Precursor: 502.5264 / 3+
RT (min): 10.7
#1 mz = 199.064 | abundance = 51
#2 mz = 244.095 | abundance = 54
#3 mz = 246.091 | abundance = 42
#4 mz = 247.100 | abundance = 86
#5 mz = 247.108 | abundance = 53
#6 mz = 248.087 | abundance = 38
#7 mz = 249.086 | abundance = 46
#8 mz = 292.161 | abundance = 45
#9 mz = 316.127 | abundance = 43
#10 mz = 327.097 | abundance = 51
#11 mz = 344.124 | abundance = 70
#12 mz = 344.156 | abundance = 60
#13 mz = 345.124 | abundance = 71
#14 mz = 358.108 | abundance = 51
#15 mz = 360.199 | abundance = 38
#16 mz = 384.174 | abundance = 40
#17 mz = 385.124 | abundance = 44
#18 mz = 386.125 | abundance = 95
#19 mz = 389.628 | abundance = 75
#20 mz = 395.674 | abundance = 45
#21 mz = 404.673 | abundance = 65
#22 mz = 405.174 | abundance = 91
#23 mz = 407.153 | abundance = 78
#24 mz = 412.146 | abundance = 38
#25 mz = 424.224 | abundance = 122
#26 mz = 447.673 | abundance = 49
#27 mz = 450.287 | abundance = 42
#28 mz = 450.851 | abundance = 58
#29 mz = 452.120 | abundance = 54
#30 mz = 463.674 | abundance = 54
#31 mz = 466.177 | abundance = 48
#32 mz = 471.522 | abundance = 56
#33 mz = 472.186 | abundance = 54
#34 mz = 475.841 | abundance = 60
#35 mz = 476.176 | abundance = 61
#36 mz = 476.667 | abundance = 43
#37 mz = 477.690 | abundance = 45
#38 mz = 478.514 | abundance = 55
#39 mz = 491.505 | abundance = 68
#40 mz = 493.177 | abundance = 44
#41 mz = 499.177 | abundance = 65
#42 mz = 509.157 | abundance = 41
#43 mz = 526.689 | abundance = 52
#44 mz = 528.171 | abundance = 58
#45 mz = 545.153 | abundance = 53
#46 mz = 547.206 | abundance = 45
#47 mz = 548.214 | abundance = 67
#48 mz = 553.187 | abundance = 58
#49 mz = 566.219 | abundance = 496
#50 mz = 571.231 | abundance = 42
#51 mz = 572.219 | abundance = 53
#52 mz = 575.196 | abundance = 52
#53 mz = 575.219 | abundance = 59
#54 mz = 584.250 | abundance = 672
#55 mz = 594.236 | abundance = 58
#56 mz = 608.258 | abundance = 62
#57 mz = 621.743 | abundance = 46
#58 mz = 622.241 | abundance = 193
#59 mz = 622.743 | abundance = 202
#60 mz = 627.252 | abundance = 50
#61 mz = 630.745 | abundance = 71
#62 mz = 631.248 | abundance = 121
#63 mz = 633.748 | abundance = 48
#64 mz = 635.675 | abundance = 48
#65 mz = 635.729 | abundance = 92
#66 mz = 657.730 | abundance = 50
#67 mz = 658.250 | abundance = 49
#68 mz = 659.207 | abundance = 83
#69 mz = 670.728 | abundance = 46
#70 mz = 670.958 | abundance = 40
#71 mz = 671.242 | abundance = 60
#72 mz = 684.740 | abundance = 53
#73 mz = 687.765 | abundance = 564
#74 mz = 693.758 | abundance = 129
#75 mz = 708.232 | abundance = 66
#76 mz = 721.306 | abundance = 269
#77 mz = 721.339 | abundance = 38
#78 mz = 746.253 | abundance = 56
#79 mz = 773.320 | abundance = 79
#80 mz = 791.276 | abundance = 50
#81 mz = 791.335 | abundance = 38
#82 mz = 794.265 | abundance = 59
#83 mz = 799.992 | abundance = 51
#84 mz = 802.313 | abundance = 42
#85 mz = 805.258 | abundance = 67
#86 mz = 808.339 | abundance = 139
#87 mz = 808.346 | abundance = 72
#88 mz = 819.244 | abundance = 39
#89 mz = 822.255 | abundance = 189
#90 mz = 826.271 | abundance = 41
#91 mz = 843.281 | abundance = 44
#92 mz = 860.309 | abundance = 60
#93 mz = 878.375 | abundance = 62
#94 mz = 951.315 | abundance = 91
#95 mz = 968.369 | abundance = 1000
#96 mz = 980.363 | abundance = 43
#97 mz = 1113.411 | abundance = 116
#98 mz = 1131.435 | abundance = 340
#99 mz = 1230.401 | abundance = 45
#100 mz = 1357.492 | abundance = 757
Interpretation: MNEYC[Carbamidomethyl]SHC[Carbamidomethyl]NYK
Confidence: secure
Modified residues: carbamidomethylation on C5 and carbamidomethylation on C8 | Calculated monoisotopic mass: 1504.5534 Da | Precursor mass error: +2.7 ppm | Backbone bonds with an ion: 8 of 10 | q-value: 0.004 | Measured neutral mass: 1504.557 Da
Peak assignments: 968.369 y7, 1357.492 y10-NH3, 584.250 y4, 687.765 y10 2+, 566.219 y8 2+, 1131.435 y8, 721.306 y5, 808.339 y6, 424.224 y3, 407.153 NEY internal, 630.745 y9 2+, 404.673 y6 2+, 476.176 y7-NH3 2+, 244.095 NE internal, 358.108 b3-NH3, 621.743 y9-H2O 2+, 246.091 b2

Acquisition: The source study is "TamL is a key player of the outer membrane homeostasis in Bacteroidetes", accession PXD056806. Material from Flavobacterium johnsoniae was analysed. Recorded for this sample: medium: CYE medium. Enzyme: trypsin. The data come from timsTOF Pro.